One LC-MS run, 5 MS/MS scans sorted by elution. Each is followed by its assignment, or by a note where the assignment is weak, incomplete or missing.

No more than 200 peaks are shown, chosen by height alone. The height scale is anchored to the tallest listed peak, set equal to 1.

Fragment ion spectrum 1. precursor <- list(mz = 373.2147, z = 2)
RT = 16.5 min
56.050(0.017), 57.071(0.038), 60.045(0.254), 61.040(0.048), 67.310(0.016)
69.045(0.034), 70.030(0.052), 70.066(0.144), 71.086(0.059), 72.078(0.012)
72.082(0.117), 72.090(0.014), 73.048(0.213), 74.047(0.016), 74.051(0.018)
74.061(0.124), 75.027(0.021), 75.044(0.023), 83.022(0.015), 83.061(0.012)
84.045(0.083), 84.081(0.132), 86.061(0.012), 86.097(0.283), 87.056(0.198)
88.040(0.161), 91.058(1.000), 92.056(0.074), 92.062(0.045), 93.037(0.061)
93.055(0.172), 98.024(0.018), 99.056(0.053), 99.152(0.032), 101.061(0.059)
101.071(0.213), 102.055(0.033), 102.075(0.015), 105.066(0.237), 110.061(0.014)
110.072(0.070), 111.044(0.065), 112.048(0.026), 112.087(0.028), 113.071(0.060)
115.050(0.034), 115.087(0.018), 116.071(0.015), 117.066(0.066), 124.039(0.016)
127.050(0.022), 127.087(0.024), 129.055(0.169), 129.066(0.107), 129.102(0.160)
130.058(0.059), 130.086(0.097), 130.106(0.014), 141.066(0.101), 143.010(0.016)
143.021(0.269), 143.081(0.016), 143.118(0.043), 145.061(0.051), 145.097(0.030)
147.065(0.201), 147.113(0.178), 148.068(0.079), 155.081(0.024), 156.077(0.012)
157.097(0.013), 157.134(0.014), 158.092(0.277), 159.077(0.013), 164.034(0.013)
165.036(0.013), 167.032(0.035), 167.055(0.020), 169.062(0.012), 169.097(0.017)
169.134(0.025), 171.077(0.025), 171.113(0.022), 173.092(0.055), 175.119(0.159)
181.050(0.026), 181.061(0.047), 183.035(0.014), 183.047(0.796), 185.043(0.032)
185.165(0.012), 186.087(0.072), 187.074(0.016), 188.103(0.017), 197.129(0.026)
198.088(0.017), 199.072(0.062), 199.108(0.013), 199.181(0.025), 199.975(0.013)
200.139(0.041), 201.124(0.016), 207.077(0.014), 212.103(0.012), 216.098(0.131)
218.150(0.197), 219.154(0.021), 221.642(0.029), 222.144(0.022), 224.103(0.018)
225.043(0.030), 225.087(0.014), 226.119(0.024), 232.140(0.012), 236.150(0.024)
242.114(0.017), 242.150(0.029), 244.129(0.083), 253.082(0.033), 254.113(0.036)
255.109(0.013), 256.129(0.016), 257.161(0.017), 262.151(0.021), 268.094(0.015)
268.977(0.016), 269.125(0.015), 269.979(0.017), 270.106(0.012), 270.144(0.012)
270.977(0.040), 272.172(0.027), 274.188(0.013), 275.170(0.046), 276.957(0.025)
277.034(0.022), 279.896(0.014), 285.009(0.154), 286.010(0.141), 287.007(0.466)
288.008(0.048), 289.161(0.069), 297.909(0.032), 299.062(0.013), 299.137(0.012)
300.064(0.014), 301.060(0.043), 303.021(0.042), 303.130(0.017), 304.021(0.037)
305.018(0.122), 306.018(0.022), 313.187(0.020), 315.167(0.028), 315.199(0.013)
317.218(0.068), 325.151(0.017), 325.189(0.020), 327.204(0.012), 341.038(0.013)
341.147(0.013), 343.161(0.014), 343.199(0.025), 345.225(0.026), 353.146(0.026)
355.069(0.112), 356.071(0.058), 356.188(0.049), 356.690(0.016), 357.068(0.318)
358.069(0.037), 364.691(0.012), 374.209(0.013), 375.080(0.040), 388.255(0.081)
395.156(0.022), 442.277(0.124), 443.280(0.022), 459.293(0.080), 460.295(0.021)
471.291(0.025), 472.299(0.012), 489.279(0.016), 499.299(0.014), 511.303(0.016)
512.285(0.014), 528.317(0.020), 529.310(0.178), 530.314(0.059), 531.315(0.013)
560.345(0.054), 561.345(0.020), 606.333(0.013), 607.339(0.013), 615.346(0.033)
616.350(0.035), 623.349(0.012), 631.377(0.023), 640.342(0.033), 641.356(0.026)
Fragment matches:
y1: 147.113
y2: 218.150
y3: 317.218
y4: 388.255
y5: 459.293
y6: 560.345
y7: 631.377
b2: 186.087
y1-H2O: 129.102
y1-NH3: 130.086
y2-H2O: 200.139
y2-NH3: 201.124
b2-NH3: 169.062
b3-H2O: 269.125
b3-NH3: 270.106
b4-NH3: 341.147
a1: 87.056
a2: 158.092
imm. V: 72.082
imm. T: 74.061
imm. K-NH3: 84.081
y1-H2O iso1: 130.106
y2 iso1: 219.154
y5 iso1: 460.295
y6 iso1: 561.345
Proposed sequence: NATAAVAK - 90%
Residues the ladder does not order: none

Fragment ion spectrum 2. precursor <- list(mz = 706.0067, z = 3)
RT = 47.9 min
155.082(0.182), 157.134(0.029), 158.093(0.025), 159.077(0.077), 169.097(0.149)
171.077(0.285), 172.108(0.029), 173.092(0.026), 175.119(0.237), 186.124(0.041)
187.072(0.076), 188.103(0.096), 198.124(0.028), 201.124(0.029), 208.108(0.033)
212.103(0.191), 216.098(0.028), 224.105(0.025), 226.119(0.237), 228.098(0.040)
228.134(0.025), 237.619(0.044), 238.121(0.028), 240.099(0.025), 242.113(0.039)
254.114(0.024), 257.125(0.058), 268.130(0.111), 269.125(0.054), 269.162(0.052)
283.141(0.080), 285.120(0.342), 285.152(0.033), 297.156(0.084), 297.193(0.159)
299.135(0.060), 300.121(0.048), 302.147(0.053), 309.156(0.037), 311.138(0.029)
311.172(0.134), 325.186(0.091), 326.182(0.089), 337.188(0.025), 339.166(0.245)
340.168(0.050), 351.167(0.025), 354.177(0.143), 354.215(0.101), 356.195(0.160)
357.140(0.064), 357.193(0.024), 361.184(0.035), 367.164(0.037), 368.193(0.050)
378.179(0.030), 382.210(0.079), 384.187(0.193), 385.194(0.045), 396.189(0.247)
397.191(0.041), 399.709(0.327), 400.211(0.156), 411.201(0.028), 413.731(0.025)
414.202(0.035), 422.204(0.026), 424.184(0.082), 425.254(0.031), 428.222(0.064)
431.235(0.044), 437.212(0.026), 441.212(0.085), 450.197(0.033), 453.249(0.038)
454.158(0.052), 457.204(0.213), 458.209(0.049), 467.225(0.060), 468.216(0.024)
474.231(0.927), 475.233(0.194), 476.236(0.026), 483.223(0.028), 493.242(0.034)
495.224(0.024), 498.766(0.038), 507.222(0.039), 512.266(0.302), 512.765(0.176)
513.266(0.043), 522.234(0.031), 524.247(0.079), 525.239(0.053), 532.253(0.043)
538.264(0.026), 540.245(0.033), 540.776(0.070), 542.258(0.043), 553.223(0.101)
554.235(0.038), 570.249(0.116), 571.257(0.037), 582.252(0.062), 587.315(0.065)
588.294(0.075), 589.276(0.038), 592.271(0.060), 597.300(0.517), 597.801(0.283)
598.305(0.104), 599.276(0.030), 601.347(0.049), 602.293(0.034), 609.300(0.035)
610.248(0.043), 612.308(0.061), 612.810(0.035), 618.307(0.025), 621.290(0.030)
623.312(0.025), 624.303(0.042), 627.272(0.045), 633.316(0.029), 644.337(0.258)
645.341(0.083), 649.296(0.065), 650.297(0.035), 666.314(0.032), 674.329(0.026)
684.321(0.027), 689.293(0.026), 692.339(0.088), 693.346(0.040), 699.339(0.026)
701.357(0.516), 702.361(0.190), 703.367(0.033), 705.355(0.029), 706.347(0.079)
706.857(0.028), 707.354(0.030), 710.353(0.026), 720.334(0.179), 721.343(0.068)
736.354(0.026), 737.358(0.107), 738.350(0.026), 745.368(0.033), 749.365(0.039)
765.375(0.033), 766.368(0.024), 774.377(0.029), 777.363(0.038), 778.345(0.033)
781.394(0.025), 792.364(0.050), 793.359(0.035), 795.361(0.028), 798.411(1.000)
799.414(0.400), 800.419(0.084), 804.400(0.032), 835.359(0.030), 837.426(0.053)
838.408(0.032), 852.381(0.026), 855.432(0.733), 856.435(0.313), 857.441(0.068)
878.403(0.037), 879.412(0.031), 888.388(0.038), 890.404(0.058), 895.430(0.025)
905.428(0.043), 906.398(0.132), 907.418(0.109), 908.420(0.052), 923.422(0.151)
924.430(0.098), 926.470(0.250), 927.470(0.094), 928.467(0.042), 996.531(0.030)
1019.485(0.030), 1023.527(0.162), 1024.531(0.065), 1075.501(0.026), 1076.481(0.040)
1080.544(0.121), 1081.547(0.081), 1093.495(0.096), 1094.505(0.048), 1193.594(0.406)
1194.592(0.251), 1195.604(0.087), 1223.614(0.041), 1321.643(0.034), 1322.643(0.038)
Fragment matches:
y1: 175.119
y3: 361.184
y4: 474.231
y4++: 237.619
y5: 587.315
y6: 644.337
y7: 701.357
y8: 798.411
y8++: 399.709
y9: 855.432
y9++: 428.222
y10: 926.470
y11: 1023.527
y11++: 512.266
y12: 1080.544
y12++: 540.776
y13: 1193.594
y13++: 597.300
y15: 1321.643
y17++: 745.368
b2: 187.072
b3: 300.121
b4: 357.140
b6: 570.249
b7: 627.272
b9: 795.361
b10: 852.381
b11: 923.422
b13: 1093.495
y1-NH3: 158.093
y4-NH3: 457.204
y9-H2O: 837.426
y9-NH3: 838.408
y13-H2O++: 588.294
y14-NH3++: 624.303
y18-NH3++: 765.375
b5-NH3: 454.158
b6-NH3: 553.223
b7-NH3: 610.248
b9-NH3: 778.345
b10-NH3: 835.359
b11-NH3: 906.398
a2: 159.077
a6: 542.258
a7: 599.276
a11: 895.430
internal GP: 155.082
internal PA: 169.097
internal P[Oxidation]G: 171.077
internal GPG: 212.103
internal GPA: 226.119
internal GGI: 228.134
internal GAP[Oxidation]: 242.113
internal P[Oxidation]GP: 268.130
internal GPGG: 269.125
internal GPAG: 283.141
internal P[Oxidation]GN: 285.120
internal PAGA: 297.156
internal GAP[Oxidation]G: 299.135
internal VGPA: 325.186
internal AP[Oxidation]GP: 339.166
internal NVGP: 368.193
internal P[Oxidation]GNV: 384.187
internal P[Oxidation]GPAG: 396.189
internal PAGPGG: 437.212
internal P[Oxidation]GNVG: 441.212
internal PAGAP[Oxidation]G: 467.225
internal P[Oxidation]GPAGP: 493.242
internal P[Oxidation]GNVGP: 538.264
y4++ iso1: 238.121
internal AP[Oxidation]GP iso1: 340.168
internal P[Oxidation]GNV iso1: 385.194
internal P[Oxidation]GPAG iso1: 397.191
y8++ iso1: 400.211
y4-NH3 iso1: 458.209
y4 iso1: 475.233
y4 iso2: 476.236
y11++ iso1: 512.765
y11++ iso2: 513.266
b6 iso1: 571.257
y13++ iso1: 597.801
y13++ iso2: 598.305
y6 iso1: 645.341
y7 iso1: 702.361
y7 iso2: 703.367
y8 iso1: 799.414
y8 iso2: 800.419
y9 iso1: 856.435
y9 iso2: 857.441
b11 iso1: 924.430
y10 iso1: 927.470
y10 iso2: 928.467
y11 iso1: 1024.531
y12 iso1: 1081.547
b13 iso1: 1094.505
y13 iso1: 1194.592
y13 iso2: 1195.604
y15 iso1: 1322.643
Proposed sequence: GEP[Oxidation]GNVGPAGAP[Oxidation]GPAGPGGIP[Oxidation]GER - 90%
Residues the ladder does not order: G1-E2, N5-V6, P8-A9, G22-E23

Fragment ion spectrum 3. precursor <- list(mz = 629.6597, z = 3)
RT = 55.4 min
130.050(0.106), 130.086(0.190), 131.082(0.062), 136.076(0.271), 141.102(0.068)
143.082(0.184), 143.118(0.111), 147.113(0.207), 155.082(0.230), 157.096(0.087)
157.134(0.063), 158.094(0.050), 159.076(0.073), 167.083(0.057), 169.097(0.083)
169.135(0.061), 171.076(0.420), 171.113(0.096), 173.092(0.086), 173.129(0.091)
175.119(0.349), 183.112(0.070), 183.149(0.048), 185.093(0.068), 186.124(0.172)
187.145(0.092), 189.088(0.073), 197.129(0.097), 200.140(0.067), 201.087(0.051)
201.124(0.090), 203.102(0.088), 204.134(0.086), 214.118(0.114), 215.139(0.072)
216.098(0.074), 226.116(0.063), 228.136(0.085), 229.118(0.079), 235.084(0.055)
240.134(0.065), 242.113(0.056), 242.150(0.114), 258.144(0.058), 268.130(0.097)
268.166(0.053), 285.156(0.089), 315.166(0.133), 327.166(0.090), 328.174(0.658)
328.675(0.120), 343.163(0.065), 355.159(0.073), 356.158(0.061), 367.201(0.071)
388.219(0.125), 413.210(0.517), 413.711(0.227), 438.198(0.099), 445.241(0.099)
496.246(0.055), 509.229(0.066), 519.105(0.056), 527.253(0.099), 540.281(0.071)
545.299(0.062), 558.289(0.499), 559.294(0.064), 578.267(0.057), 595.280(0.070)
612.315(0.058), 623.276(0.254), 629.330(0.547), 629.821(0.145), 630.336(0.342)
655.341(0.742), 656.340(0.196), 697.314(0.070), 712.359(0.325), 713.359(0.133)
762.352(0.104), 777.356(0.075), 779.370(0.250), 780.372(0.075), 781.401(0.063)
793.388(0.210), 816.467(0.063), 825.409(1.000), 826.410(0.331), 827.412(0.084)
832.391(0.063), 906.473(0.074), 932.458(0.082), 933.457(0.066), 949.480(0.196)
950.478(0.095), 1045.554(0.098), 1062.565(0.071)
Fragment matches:
y1: 147.113
y2: 204.134
y4: 388.219
y5: 445.241
y6: 558.289
y7: 655.341
y7++: 328.174
y8: 712.359
y9: 825.409
y9++: 413.210
b2: 157.096
b4: 367.201
b9: 779.370
b11: 949.480
b12: 1062.565
y1-NH3: 130.086
y2-H2O: 186.124
y3-NH3: 258.144
b11-NH3: 932.458
internal P[Oxidation]G-CO: 143.082
internal IG-CO: 143.118
internal GP: 155.082
internal PS-H2O: 167.083
internal P[Oxidation]G: 171.076
internal IG: 171.113
internal PS: 185.093
internal NI-CO: 200.140
internal NI: 228.136
internal GPS: 242.113
internal GPP[Oxidation]: 268.130
internal GNI: 285.156
internal P[Oxidation]GPS: 355.159
internal PSGN: 356.158
internal P[Oxidation]GPP[Oxidation]G: 438.198
y7++ iso1: 328.675
y9++ iso1: 413.711
y6 iso1: 559.294
y7 iso1: 656.340
y8 iso1: 713.359
b9 iso1: 780.372
y9 iso1: 826.410
y9 iso2: 827.412
b11-NH3 iso1: 933.457
b11 iso1: 950.478
Proposed sequence: VGPP[Oxidation]GPSGNIGLP[Oxidation]GPP[Oxidation]GP[Oxidation]AGK - 65%

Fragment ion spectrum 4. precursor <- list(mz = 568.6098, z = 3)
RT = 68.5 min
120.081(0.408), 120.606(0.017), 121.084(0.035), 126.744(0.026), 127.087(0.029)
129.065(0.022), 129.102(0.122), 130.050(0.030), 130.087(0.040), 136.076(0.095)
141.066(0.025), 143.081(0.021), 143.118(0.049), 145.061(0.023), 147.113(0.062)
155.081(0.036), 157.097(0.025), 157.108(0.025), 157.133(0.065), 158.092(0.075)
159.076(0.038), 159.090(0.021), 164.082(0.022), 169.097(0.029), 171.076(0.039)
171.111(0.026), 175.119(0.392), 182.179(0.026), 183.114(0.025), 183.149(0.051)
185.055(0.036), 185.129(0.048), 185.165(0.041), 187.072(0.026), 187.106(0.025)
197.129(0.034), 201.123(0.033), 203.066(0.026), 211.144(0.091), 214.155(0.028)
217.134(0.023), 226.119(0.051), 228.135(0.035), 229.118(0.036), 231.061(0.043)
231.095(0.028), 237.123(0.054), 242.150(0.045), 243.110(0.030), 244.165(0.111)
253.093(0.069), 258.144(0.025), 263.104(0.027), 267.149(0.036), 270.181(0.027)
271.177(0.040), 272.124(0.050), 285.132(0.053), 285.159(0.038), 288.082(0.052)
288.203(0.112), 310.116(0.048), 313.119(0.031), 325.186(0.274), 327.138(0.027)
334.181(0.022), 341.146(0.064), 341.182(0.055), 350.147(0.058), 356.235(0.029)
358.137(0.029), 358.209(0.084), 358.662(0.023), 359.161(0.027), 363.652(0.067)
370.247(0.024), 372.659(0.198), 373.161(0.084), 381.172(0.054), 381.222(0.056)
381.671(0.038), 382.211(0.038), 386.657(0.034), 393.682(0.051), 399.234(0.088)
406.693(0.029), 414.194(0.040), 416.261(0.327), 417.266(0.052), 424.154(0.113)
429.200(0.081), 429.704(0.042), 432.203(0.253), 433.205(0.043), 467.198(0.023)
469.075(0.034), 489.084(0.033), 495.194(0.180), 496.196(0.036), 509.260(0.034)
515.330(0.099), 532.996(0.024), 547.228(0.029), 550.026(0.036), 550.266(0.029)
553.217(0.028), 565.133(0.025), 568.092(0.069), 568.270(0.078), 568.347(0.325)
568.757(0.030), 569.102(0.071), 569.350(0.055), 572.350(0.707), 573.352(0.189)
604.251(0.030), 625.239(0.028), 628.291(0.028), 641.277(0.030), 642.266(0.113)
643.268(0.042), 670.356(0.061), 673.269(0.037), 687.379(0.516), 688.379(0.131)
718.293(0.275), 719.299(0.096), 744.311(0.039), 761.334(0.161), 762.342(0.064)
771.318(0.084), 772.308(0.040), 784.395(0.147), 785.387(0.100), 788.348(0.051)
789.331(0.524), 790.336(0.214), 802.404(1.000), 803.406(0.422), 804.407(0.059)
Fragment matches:
y1: 175.119
y2: 288.203
y3: 416.261
y4: 515.330
y5: 572.350
y6: 687.379
y7: 802.404
b3: 432.203
b4: 547.228
b5: 604.251
b6: 718.293
b7: 789.331
y1-H2O: 157.108
y1-NH3: 158.092
y2-NH3: 271.177
y3-NH3: 399.234
y6-NH3: 670.356
y7-H2O: 784.395
b3-H2O: 414.194
b7-H2O: 771.318
b7-NH3: 772.308
b7-NH3++: 386.657
a2: 267.149
a7: 761.334
internal GV-CO: 129.102
internal GV: 157.097
internal AI-CO: 157.133
internal AI: 185.129
internal ID-CO: 201.123
internal DD-CO: 203.066
internal QI-CO: 214.155
internal VQ: 228.135
internal ID: 229.118
internal DD: 231.061
internal QI: 242.150
internal GNA: 243.110
internal HN[Deamidated]: 253.093
internal DGV: 272.124
internal FH: 285.132
internal DDG: 288.082
internal HN[Deamidated]G: 310.116
internal N[Deamidated]GNA: 358.137
internal HN[Deamidated]GN: 424.154
imm. F: 120.081
imm. F iso1: 121.084
y3 iso1: 417.266
b3 iso1: 433.205
y5 iso1: 573.352
y6 iso1: 688.379
b6 iso1: 719.299
a7 iso1: 762.342
b7 iso1: 790.336
y7 iso1: 803.406
y7 iso2: 804.407
Proposed sequence: FFHN[Deamidated]GNAIDDGVQIR - 98%
Residues the ladder does not order: F1-H3

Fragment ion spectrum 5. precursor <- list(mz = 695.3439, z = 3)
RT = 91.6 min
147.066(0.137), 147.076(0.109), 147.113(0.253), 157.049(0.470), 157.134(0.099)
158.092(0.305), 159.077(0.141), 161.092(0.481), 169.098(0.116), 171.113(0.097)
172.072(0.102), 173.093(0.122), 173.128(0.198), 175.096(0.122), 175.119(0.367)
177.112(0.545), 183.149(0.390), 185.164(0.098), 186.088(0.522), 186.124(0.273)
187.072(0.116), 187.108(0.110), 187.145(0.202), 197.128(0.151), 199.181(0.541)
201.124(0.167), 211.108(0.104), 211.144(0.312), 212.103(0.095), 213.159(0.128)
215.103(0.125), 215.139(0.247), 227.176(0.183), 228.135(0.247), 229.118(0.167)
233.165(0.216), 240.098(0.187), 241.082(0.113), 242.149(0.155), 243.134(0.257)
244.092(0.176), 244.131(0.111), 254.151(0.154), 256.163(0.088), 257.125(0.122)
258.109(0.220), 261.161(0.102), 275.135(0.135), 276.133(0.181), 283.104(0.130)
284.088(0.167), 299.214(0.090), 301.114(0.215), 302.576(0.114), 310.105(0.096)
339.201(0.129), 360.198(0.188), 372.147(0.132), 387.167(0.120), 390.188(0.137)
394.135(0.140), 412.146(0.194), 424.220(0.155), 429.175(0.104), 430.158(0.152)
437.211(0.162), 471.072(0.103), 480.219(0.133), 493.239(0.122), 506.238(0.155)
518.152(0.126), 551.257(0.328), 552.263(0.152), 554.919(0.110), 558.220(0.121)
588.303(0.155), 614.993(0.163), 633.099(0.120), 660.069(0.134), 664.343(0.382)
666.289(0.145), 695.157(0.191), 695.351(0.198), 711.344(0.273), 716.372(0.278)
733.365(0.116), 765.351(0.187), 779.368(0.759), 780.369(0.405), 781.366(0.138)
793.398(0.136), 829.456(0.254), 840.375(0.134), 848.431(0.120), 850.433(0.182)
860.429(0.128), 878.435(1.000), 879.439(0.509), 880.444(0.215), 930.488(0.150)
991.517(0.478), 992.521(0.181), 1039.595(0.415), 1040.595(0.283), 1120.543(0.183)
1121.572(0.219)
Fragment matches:
y1: 175.119
b2: 229.118
b4++: 212.103
b5: 480.219
b7: 666.289
b8: 779.368
b8++: 390.188
y1-NH3: 158.092
y14-H2O++: 793.398
b2-H2O: 211.108
a2: 201.124
b8 iso1: 780.369
b8 iso2: 781.366
Proposed sequence: LDGHGGELM[Oxidation]NRATRNNVGR picked at isotope +1 - 30%

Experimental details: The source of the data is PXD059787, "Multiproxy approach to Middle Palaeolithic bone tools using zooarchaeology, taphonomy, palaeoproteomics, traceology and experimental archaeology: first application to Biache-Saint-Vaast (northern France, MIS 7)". 10 mg bone powder drilled with a diamond-tipped drill, digested in 96-well plates, C18 plate peptide cleanup; analysed by MALDI-FTICR (solarix XR 9.4 T) and nanoLC Orbitrap Q Exactive Plus. For digestion, trypsin was used. Fragmentation was done with HCD.